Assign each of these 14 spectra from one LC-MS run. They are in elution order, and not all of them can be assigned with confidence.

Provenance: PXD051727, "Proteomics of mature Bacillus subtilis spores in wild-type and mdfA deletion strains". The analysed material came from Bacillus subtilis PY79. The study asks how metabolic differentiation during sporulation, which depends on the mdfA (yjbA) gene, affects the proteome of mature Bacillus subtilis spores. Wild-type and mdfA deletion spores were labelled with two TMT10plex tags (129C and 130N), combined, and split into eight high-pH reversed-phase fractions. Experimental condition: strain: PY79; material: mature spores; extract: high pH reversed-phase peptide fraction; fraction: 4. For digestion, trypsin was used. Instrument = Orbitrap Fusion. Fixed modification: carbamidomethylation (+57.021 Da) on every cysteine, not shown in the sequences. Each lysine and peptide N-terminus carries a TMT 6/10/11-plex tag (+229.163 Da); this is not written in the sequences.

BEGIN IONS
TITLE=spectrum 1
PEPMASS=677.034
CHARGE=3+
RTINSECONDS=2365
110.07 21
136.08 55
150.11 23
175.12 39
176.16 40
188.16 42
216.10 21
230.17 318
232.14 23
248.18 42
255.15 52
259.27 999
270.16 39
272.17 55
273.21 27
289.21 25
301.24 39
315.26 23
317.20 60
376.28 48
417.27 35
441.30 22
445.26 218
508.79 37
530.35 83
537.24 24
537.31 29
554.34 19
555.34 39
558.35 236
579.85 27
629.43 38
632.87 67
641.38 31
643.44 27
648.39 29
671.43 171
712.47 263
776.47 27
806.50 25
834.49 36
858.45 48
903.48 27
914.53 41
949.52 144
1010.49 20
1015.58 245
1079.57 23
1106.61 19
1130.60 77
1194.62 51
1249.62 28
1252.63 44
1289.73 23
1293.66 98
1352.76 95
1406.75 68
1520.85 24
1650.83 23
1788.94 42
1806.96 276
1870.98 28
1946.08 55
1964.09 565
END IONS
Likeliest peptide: SQIIYDTSDM(+15.99)KPR at M+1, 99%
Fragment ions:
- cleaved tag, 230.17
- y4-CH4SO, 712.47
- y7-CH4SO, 1015.58
- b3, 558.35
- b2, 445.26
- b4, 671.43
- b6, 949.52
- y9-CH4SO, 1293.66
- a3, 530.35
- y8-CH4SO, 1130.60
- y10-CH4SO, 1406.75
- b1, 317.20
- y2, 272.17
- immonium Y, 136.08
- y2-NH3, 255.15
- b9, 1252.63
- y6-CH4SO, 914.53
- y1, 175.12
- y3, 629.43
- b5, 834.49
- a2, 417.27
- a4, 643.44
- y4, 776.47
- a5, 806.50
- a1, 289.21
- y7, 1079.57

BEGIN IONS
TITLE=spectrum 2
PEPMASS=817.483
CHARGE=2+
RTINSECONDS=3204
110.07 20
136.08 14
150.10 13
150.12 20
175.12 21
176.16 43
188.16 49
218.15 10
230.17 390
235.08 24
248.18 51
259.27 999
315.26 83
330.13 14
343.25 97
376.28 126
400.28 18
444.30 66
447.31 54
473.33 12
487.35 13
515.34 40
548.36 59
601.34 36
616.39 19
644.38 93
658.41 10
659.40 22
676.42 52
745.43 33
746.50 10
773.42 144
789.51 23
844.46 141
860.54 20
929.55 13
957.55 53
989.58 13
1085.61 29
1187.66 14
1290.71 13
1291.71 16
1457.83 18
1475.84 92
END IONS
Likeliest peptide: LTAEEAIQTAK at M+1, 99%
Fragment ions:
- cleaved tag, 230.17
- b5, 773.42
- b6, 844.46
- y1, 376.28
- b1, 343.25
- b4, 644.38
- a1, 315.26
- b2, 444.30
- y3, 548.36
- y2, 447.31
- b7, 957.55
- y4, 676.42
- b3, 515.34
- a5, 745.43
- b8, 1085.61
- y5, 789.51
- y4-NH3, 659.40
- y6, 860.54
- a4, 616.39
- y10 iso1, 1291.71
- AEE internal, 330.13
- y7, 989.58
- a7, 929.55
- y10, 1290.71
- a3, 487.35
- y4-H2O, 658.41

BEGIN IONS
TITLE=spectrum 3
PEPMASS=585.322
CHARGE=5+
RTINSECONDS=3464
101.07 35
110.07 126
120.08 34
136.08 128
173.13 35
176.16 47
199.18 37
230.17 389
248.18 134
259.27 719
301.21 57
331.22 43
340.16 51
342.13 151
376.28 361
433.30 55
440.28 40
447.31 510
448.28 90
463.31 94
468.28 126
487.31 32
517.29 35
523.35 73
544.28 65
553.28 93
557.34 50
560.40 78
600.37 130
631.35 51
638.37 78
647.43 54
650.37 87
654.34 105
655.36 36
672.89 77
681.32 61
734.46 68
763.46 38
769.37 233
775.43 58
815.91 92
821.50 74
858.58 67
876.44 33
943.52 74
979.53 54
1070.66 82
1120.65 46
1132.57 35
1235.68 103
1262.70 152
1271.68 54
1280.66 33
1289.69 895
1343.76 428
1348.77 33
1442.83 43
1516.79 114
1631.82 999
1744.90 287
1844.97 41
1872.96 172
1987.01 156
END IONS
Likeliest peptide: THADDYKPEDLQNISSSIAK at M+3, 95%
Fragment ions:
- b7, 1289.69
- y2, 447.31
- cleaved tag, 230.17
- y1, 376.28
- b5, 769.37
- PED internal, 342.13
- immonium Y, 136.08
- b2, 468.28
- immonium H, 110.07
- b4, 654.34
- b10²⁺, 815.91
- y3, 560.40
- y6, 821.50
- y5, 734.46
- b10³⁺, 544.28
- y4, 647.43
- b7-H2O, 1271.68
- b1, 331.22
- a2, 440.28
- immonium Q, 101.07

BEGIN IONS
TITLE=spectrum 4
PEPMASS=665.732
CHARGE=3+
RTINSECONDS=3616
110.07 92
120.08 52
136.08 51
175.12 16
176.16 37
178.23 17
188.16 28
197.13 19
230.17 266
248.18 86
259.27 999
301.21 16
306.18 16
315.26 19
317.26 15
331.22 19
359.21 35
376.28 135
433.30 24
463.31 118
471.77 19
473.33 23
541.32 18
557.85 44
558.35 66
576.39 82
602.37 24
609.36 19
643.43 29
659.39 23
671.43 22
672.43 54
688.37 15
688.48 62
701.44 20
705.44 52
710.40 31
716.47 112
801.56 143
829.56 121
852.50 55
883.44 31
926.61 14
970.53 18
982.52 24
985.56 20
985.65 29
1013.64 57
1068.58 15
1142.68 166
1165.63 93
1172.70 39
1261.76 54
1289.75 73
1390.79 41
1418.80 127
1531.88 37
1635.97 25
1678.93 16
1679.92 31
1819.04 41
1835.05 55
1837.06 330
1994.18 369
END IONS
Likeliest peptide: EKLPSEFELSK at M+1, 99%
Fragment ions:
- prec, 1994.18
- cleaved tag, 230.17
- b6, 1142.68
- a3, 801.56
- y1, 376.28
- b8, 1418.80
- b3, 829.56
- y2, 463.31
- b2, 716.47
- y8, 1165.63
- y3, 576.39
- b7, 1289.75
- a2, 688.48
- b5, 1013.64
- y5, 852.50
- a7, 1261.76
- y4, 705.44
- immonium F, 120.08
- a8, 1390.79
- b9, 1531.88
- b1, 359.21
- a5, 985.65
- y10, 1635.97
- prec-H2O³⁺, 659.39
- a1, 331.22
- y7, 1068.58
- b4, 926.61

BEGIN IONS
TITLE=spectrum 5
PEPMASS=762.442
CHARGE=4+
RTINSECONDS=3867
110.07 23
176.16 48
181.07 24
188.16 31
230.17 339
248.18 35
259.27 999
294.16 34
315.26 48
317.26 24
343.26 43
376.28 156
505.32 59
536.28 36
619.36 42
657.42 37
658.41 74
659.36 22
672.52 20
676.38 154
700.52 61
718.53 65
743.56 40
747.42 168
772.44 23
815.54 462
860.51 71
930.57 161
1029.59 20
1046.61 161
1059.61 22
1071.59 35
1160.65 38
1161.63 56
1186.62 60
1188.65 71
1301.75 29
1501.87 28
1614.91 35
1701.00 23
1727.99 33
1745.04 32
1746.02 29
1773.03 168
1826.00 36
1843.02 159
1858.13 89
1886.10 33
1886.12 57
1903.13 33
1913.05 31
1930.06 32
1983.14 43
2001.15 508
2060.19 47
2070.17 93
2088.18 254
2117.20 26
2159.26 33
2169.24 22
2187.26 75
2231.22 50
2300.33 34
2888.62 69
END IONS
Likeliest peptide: IKN(+0.98)DEELKNLN(+0.98)SVLAGNEK, 98%
Fragment ions:
- b11, 2001.15
- b3, 815.54
- cleaved tag, 230.17
- b12, 2088.18
- y5, 747.42
- b9, 1773.03
- b4, 930.57
- y8, 1046.61
- y1, 376.28
- y4, 676.38
- b12-H2O, 2070.17
- a10, 1858.13
- b13, 2187.26
- b6, 1188.65
- y6, 860.51
- b2, 700.52
- y2, 505.32
- b10, 1886.12
- y9, 1161.63
- a1, 315.26
- a12, 2060.19
- b11-H2O, 1983.14
- b1, 343.26
- y3, 619.36
- a6, 1160.65
- b14, 2300.33
- a13, 2159.26
- a9, 1745.04
- y12, 1746.02
- y15, 2117.20
- y4-NH3, 659.36
- b5, 1059.61
- b13-H2O, 2169.24
- a2, 672.52
- y8-NH3, 1029.59

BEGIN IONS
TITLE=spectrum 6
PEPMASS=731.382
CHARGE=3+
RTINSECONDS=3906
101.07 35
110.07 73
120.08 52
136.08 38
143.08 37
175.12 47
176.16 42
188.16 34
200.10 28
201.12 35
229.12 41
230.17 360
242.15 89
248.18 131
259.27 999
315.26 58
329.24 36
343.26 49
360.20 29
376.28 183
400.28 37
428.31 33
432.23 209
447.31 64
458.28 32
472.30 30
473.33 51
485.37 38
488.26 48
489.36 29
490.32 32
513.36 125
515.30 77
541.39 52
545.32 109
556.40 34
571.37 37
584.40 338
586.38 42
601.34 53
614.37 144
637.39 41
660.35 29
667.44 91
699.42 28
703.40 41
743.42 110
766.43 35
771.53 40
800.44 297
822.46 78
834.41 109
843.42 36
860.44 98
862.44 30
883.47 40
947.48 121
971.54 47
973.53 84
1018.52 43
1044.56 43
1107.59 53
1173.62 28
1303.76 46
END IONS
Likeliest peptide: VEGVEGM(+15.99)AQALQMIQQGR at M+2, 98%
Fragment ions:
- cleaved tag, 230.17
- b6, 800.44
- b4, 614.37
- b7, 947.48
- b5, 743.42
- y7, 860.44
- y8, 973.53
- b3, 515.30
- y5, 601.34
- y4, 488.26
- y1, 175.12
- b8, 1018.52
- y9, 1044.56
- a4, 586.38
- b7-CH4SO, 883.47
- b1, 329.24
- y7-NH3, 843.42
- immonium Q, 101.07
- b2, 458.28
- y3, 360.20

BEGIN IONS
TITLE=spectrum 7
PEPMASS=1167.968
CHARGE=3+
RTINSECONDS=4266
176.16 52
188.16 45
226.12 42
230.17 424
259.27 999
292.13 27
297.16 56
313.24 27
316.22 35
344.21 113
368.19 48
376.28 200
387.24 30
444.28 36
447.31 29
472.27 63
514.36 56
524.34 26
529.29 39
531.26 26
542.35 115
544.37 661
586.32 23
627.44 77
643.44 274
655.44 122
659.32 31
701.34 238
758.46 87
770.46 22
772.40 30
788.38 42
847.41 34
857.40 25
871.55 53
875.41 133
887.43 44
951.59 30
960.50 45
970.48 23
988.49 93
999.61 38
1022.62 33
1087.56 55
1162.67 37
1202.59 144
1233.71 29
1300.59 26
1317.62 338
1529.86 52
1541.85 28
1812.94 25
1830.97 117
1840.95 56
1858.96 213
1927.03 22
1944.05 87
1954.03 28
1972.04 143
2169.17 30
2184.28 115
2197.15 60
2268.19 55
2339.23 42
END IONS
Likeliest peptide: NQGGDSSIVDDPSKLPQAAYQIDVPAK at M+1, 99%
Fragment ions:
- y3, 544.37
- cleaved tag, 230.17
- b11, 1317.62
- y4, 643.44
- b5, 701.34
- b14, 1858.96
- y1, 376.28
- b10, 1202.59
- b15, 1972.04
- b7, 875.41
- PSKL internal, 655.44
- a14, 1830.97
- PSK internal, 542.35
- y16, 2184.28
- b1, 344.21
- b8, 988.49
- a15, 1944.05
- y5, 758.46
- b2, 472.27
- b17, 2197.15
- b14-H2O, 1840.95
- PQA internal, 297.16
- b18, 2268.19
- b9, 1087.56
- y6, 871.55
- y12, 1529.86
- PQAA internal, 368.19
- a8, 960.50
- b6, 788.38
- PQ internal, 226.12
- b19, 2339.23
- b3, 529.29
- y7, 999.61
- y8, 1162.67
- a2, 444.28
- a1, 316.22
- a7, 847.41
- PQAAYQ internal, 659.32
- a17, 2169.17
- y2, 447.31
- y9, 1233.71
- b15-H2O, 1954.03
- YQ internal, 292.13
- b11-NH3, 1300.59
- PQAAY internal, 531.26
- PSK-H2O internal, 524.34
- b7-H2O, 857.40
- b4, 586.32
- b8-H2O, 970.48

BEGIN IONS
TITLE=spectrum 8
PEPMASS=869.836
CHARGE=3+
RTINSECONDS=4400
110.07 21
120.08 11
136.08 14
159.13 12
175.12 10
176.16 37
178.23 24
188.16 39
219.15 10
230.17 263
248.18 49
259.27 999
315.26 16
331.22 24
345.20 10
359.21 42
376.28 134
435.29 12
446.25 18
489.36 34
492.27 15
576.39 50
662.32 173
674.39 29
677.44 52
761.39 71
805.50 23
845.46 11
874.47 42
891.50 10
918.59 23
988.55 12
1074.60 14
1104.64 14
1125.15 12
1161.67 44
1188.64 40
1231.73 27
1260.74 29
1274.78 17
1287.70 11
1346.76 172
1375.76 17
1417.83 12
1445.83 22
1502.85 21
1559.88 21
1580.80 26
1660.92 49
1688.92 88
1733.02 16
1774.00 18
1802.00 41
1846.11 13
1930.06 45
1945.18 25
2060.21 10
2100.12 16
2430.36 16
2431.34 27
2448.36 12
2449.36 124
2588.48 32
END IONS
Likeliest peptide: ESTDVIKDVGGELQTSIK at M+1, 99%
Fragment ions:
- cleaved tag, 230.17
- b4, 662.32
- b8, 1346.76
- y1, 376.28
- b12, 1688.92
- b5, 761.39
- y4, 677.44
- y3, 576.39
- a12, 1660.92
- b14, 1930.06
- y9, 1161.67
- b6, 874.47
- b1, 359.21
- b13, 1802.00
- y2, 489.36
- y10, 1260.74
- b7, 1231.73
- y14, 1945.18
- a1, 331.22
- y5, 805.50
- y6, 918.59
- b9, 1445.83
- b10, 1502.85
- b11, 1559.88
- a13, 1774.00
- b2, 446.25
- y11, 1375.76
- y12, 1733.02
- b16-H2O, 2100.12
- y8, 1104.64
- y13, 1846.11
- a9, 1417.83
- y15, 2060.21

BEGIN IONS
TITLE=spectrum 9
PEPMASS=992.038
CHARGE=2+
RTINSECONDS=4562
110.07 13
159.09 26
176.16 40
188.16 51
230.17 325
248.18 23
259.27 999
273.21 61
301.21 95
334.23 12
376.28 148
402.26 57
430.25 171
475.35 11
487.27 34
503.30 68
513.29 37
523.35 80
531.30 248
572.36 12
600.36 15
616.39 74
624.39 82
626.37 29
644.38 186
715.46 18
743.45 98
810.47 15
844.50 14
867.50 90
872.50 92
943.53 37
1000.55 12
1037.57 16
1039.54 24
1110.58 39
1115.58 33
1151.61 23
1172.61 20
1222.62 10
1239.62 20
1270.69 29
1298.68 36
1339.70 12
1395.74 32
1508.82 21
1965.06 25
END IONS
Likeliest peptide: AETIVEAGDGWTFK at M+1, 99%
Fragment ions:
- cleaved tag, 230.17
- b3, 531.30
- b4, 644.38
- b2, 430.25
- y1, 376.28
- b5, 743.45
- b1, 301.21
- b6, 872.50
- y5, 867.50
- y3, 624.39
- y2, 523.35
- a4, 616.39
- a3, 503.30
- a1, 273.21
- a2, 402.26
- y8, 1110.58
- b3-H2O, 513.29
- b7, 943.53
- b9, 1115.58
- b4-H2O, 626.37
- immonium W, 159.09
- y7, 1039.54
- y9, 1239.62
- b10, 1172.61
- a5, 715.46
- y4, 810.47
- a6, 844.50
- b8, 1000.55

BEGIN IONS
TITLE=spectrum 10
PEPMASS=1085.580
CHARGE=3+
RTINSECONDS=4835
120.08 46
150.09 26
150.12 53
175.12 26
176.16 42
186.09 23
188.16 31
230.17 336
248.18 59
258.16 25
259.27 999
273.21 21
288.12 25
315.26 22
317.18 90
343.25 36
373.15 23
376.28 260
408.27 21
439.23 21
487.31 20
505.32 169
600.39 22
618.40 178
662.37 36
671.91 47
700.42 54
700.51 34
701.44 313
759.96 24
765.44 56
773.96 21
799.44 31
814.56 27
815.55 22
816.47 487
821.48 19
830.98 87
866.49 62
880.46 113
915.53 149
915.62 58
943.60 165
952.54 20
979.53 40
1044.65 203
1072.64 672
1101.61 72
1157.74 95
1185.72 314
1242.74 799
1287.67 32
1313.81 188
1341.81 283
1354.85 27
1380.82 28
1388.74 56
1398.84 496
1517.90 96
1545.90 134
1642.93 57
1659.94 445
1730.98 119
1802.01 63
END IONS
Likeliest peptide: LKNEEIGVGFN(+0.98)AATGEWVN(+0.98)M(+15.99)IEK, 75%; else LKNEEIGVGFNAATGEWVN(+0.98)M(+15.99)IEK at M+1, 15%
Fragment ions (best match):
- b7, 1242.74
- b5, 1072.64
- b9, 1398.84
- y5-CH4SO, 816.47
- cleaved tag, 230.17
- b6, 1185.72
- y4-CH4SO, 701.44
- b8, 1341.81
- y1, 376.28
- a5, 1044.65
- y3, 618.40
- y2, 505.32
- b4, 943.60
- y6-CH4SO, 915.53
- b10, 1545.90
- y5, 880.46
- a10, 1517.90
- a6, 1157.74
- b11²⁺, 830.98
- y7-CH4SO, 1101.61
- b12²⁺, 866.49
- b11-H2O, 1642.93
- y4, 765.44
- immonium F, 120.08
- y6, 979.53
- b1, 343.25
- b2, 700.51
- y9-CH4SO, 1287.67
- b9-H2O, 1380.82
- b3, 814.56
- TGE internal, 288.12
- GEW internal, 373.15
- y3-H2O, 600.39
- a1, 315.26
- y2-H2O, 487.31
- b14²⁺, 952.54

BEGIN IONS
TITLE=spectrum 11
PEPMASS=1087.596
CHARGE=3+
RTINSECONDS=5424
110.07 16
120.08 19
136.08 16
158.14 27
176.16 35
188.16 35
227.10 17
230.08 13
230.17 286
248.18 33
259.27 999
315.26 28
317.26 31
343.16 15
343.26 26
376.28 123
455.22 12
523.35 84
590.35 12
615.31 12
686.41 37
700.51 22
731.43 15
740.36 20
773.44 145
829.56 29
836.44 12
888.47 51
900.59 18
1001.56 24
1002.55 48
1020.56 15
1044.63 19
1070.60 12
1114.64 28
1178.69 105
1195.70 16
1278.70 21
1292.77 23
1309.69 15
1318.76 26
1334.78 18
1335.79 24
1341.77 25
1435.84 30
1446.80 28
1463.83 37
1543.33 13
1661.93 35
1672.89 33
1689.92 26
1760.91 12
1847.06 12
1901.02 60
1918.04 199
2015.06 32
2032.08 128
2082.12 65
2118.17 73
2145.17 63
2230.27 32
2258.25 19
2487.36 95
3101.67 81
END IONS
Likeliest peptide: IKEAYDREPELDNLLLDSYFK at M+2, 99%
Fragment ions:
- cleaved tag, 230.17
- b12, 1918.04
- y4, 773.44
- b13, 2032.08
- y1, 376.28
- b6, 1178.69
- y2, 523.35
- b14, 2145.17
- b12-NH3, 1901.02
- y5, 888.47
- y6 iso1, 1002.55
- b8, 1463.83
- y3, 686.41
- a10, 1661.93
- b10-NH3, 1672.89
- b13-NH3, 2015.06
- a15, 2230.27
- a8, 1435.84
- b3, 829.56
- a1, 315.26
- b8-NH3, 1446.80
- y7, 1114.64
- b10, 1689.92
- b1, 343.26
- y9, 1341.77
- y6, 1001.56
- b7 iso1, 1335.79
- b2, 700.51
- b15, 2258.25
- immonium F, 120.08
- b4, 900.59
- b7, 1334.78
- immonium Y, 136.08
- LDN internal, 343.16
- PELD internal, 455.22

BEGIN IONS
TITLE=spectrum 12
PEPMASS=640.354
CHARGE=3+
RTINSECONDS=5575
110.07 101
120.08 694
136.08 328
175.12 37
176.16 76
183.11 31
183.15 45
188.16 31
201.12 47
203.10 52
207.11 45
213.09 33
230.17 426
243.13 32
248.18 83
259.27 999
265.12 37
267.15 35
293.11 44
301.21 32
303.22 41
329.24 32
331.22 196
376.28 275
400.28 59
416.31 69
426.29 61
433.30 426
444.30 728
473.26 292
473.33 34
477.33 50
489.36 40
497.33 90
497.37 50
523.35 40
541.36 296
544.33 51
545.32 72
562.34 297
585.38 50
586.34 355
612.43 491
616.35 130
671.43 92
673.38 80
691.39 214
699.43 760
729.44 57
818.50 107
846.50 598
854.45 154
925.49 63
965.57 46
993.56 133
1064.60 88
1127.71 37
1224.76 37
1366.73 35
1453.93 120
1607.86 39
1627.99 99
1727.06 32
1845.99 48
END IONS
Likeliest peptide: AGDLLFFAYEEGK at M+1, 99%
Fragment ions:
- b5, 699.43
- immonium F, 120.08
- b6, 846.50
- y2, 433.30
- cleaved tag, 230.17
- b4, 586.34
- immonium Y, 136.08
- y3, 562.34
- b3, 473.26
- y1, 376.28
- y4, 691.39
- y5, 854.45
- b7, 993.56
- a6, 818.50
- a5, 671.43
- b8, 1064.60
- y4-H2O, 673.38
- y3-NH3, 545.32
- y6, 925.49
- y3-H2O, 544.33
- a7, 965.57
- YE internal, 293.11
- YE-CO internal, 265.12
- b1, 301.21

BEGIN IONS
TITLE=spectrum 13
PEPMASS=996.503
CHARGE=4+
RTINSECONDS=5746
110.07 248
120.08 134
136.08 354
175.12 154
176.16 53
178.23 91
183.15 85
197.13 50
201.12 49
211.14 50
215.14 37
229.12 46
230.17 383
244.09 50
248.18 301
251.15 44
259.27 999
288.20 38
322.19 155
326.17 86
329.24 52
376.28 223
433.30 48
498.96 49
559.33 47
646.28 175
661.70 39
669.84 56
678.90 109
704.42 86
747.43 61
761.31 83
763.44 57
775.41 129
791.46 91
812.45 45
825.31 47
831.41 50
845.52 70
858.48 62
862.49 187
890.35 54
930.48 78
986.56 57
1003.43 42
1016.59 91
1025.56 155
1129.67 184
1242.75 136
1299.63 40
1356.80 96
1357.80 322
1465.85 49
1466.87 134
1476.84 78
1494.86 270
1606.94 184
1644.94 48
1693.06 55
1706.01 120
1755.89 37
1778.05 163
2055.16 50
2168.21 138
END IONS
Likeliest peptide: VFLDSAYYSEENTQIPNHIHDIFQN(+0.98)GLPADFR at M+2, 45%; else VFLDSAYYSEENTQIPNHIHDIFQNGLPADFR at M+3, 40%
Fragment ions (best match):
- cleaved tag, 230.17
- immonium Y, 136.08
- immonium H, 110.07
- b6, 862.49
- y2, 322.19
- b7, 1025.56
- y1, 175.12
- immonium F, 120.08
- y7, 775.41
- b5, 791.46
- b4, 704.42
- b1, 329.24

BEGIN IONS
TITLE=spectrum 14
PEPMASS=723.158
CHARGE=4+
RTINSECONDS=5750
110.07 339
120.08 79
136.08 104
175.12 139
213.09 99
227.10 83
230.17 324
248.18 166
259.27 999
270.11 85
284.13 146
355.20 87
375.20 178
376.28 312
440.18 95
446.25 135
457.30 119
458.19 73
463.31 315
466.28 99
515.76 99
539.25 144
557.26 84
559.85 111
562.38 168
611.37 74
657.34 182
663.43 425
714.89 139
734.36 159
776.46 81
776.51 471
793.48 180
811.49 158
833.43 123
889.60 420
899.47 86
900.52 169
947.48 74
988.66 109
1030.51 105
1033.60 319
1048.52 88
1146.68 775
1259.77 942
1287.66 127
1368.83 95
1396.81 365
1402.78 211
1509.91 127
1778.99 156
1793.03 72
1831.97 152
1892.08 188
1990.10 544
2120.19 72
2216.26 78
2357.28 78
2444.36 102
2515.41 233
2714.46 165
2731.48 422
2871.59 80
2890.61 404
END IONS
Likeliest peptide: SEPNLEVISSLKPDLIIADAER plus a sodium ion in place of a proton (+21.982 Da), site not determined, 40%
Fragment ions:
- b14, 1990.10
- cleaved tag, 230.17
- b19, 2515.41
- y15, 1892.08
- b4, 657.34
- y3, 375.20
- y8, 900.52
- y14, 1778.99
- y1, 175.12
- b2, 446.25
- y20, 2444.36
- b6, 899.47
- b16, 2216.26
- y17, 2120.19